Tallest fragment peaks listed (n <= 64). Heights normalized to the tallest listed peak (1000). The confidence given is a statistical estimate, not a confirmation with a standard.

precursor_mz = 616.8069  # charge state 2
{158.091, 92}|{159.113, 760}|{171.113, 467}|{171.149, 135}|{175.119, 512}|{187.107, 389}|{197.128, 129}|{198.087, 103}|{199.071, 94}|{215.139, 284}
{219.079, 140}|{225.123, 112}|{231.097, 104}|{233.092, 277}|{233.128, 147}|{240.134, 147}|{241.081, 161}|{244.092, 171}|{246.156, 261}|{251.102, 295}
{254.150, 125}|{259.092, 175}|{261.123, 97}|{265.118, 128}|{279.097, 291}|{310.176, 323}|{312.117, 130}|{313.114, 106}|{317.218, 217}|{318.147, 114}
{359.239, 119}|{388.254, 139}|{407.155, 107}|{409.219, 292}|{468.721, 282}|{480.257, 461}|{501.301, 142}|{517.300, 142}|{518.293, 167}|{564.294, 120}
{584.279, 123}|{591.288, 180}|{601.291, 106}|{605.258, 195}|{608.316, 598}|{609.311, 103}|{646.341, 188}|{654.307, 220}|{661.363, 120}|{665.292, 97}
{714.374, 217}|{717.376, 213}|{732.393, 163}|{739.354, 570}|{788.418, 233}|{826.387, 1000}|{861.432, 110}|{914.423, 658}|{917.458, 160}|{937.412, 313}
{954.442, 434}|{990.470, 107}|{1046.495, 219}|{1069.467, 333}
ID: ELEEDVAQTAK
How sure: 90%
PTMs: none
Chemical formula: C51H85N13O22
Calculated mass: 1231.5932 Da
Mass error: +4.9 ppm
Explained intensity: 14%
From protein: Sec-independent protein translocase protein TatA (tatA, Q5LQ13)
Location: 50-60
Explained peaks:
215.14,a2+
225.12,b2-H2O+
518.29,y5+
714.37,y7-H2O+
732.39,y7+
861.43,y8+
914.42,b8+
990.47,y9+
1069.47,b10-NH3+

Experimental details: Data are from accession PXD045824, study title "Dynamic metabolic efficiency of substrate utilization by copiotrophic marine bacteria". Organisms in this study: Alteromonas macleodii and Ruegeria pomeroyi DSS-3. Sample conditions: strain: DSS-3; material: cells; medium: acetate. The enzyme used for digestion was trypsin. Note that the instrument was Orbitrap Fusion.